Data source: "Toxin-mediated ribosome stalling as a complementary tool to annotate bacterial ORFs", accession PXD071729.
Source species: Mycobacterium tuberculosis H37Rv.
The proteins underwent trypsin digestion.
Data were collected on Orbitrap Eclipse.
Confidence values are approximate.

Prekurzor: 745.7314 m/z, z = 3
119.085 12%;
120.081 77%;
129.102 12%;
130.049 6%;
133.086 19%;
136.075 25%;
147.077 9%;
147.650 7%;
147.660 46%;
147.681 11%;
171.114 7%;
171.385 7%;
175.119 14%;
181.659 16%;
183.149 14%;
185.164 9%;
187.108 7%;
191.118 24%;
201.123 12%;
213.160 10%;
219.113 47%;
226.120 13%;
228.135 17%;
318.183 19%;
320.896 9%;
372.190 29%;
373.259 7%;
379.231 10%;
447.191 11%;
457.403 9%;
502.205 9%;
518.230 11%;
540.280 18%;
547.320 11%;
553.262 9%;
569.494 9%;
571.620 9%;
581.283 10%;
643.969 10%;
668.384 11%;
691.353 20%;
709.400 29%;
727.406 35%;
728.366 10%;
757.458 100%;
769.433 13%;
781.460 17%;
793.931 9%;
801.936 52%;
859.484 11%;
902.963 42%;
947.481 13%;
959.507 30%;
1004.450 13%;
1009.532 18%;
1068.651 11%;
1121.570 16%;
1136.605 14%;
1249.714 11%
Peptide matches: unidentified